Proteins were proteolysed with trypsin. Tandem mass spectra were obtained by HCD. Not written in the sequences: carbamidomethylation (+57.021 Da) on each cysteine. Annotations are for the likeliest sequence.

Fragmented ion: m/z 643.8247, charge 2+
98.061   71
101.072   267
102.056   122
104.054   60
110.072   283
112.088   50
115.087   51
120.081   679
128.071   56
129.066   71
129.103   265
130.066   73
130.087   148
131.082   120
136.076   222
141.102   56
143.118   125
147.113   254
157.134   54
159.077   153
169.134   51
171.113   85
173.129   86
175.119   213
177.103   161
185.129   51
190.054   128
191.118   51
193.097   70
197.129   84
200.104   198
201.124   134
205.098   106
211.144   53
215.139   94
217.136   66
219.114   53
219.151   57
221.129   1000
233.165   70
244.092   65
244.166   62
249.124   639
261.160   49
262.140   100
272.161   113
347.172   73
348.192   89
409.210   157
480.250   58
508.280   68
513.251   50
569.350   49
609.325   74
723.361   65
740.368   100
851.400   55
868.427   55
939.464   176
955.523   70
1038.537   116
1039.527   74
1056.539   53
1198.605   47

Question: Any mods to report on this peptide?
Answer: No modifications to list.

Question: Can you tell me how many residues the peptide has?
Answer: It contains 11 residues.

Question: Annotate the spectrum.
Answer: {"Q immonium": 101.072, "M immonium": 104.054, "F immonium": 120.081, "y1-H2O": 129.103, "y1-NH3": 130.087, "VA-CO internal": 143.118, "y1": 147.113, "VA internal": 171.113, "TV-CO internal": 173.129, "AQ internal": 200.104, "TV internal": 201.124, "a2": 221.129, "b2": 249.124, "y2": 262.140, "b3": 348.192, "y3": 409.210, "y4": 508.280, "y5": 609.325, "y6": 740.368, "y7-NH3": 851.400, "y7": 868.427, "y8": 939.464, "y9": 1038.537}

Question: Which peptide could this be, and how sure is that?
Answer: TFVAQMTVFDK
Confidence in the match: 0.99
Alternatives: none

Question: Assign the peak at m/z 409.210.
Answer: The m/z 409.210 peak is y3, meaning the last 3 residues (FDK), charge 1+.

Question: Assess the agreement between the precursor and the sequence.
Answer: Calculation gives m/z 643.8261, hence an error of -2.2 ppm.